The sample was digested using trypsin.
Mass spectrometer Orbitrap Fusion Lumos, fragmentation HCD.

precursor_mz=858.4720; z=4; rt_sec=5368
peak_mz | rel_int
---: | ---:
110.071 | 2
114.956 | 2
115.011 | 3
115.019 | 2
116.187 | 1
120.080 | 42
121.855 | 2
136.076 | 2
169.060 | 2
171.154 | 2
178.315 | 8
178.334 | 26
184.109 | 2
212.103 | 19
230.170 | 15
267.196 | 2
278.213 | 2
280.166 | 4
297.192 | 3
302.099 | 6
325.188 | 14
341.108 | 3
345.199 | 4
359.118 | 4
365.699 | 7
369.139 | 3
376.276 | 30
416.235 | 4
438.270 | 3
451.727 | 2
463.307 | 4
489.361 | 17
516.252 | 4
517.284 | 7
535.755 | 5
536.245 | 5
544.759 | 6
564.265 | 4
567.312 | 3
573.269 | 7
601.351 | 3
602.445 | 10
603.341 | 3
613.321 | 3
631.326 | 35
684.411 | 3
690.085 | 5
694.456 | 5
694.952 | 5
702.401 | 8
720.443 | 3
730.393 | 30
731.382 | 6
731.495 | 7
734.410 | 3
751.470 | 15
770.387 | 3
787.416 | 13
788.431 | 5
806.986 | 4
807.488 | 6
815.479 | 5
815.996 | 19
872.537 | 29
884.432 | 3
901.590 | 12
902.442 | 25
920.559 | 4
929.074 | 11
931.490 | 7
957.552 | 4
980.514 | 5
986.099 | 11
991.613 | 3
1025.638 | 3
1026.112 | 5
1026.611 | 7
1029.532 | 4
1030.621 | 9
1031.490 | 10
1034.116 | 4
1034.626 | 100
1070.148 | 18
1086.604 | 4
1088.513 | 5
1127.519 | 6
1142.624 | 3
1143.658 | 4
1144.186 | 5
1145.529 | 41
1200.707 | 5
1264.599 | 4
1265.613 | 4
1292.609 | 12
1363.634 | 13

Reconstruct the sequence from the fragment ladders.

The precursor appears at m/z 858.4720 with charge 4+; its neutral mass is 3429.859 Da.

From a start of water plus a proton (19.018), the y ions read from the C-terminal end:
y1 376.276: +357.258 = K(+229.16)
y2 489.361: +113.085 = L/I
y3 602.445: +113.084 = L/I
y4 731.495: +129.050 = E
y6 901.590: +170.095 = a gap consistent with A + V, or G + L/I
The whole peptide (MH+) lies 2529.28 above the last y ion, matching a gap, left open

b series, N-terminal end first, starting from the mass of a proton (1.007):
b1 345.199: +344.192 = D with the terminal +229.16
b2 416.235: +71.036 = A
b3 517.284: +101.049 = T
b4 631.326: +114.042 = N
b5 730.393: +99.067 = V
b6 787.416: +57.023 = G
b7 902.442: +115.026 = D
b8 1031.490: +129.048 = E
b9 1088.513: +57.023 = G
b10 1145.529: +57.016 = G
b11 1292.609: +147.080 = F
b12 1363.634: +71.025 = A

b 1363.634 plus y 901.590 differs from the neutral mass plus two protons by 1166.65 = a gap, left open

These singly charged ions give only part of the sequence: [TMT6plex]-DATNVGDEGGFA<1166.65><170.095>ELLK[TMT6plex]. L = Leu or Ile.

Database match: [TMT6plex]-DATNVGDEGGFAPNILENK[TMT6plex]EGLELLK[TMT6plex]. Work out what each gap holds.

Gap 1166.65 -> PNILENK[TMT6plex]E (1166.650)
Gap 170.095 -> GL (170.106)
The whole peptide comes to 3429.860 Da, against 3429.859 measured.

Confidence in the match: 0.99
Peak labels: 376.276 y1 | 489.361 y2 | 602.445 y3 | 731.495 y4 | 901.590 y6 | 694.456 y8²⁺ | 463.307 y8³⁺ | 751.470 y9²⁺ | 815.996 y10²⁺ | 872.537 y11²⁺ | 929.074 y12²⁺ | 986.099 y13²⁺ | 1034.626 y14²⁺ | 690.085 y14³⁺ | 1070.148 y15²⁺ | 1200.707 y18²⁺ | 345.199 b1 | 416.235 b2 | 517.284 b3 | 631.326 b4 | 730.393 b5 | 787.416 b6 | 902.442 b7 | 1031.490 b8 | 1088.513 b9 | 1145.529 b10 | 1292.609 b11 | 1363.634 b12 | 806.986 y10-H2O²⁺ | 807.488 y10-NH3²⁺ | 920.559 y12-NH3²⁺ | 1026.112 y14-NH3²⁺ | 613.321 b4-H2O | 770.387 b6-NH3 | 884.432 b7-H2O | 1127.519 b10-H2O | 702.401 a5 | 1264.599 a11 | 184.109 PN-CO internal | 212.103 PN internal | 302.099 GDE internal | 325.188 PNI internal | 359.118 GDEG internal | 438.270 PNIL internal | 567.312 PNILE internal | 601.351 ENK[TMT6plex] internal | 120.080 Imm-F | 230.170 cleaved tag | 694.952 y8²⁺ isotope | 1026.611 y14-NH3²⁺ isotope | 1265.613 a11 isotope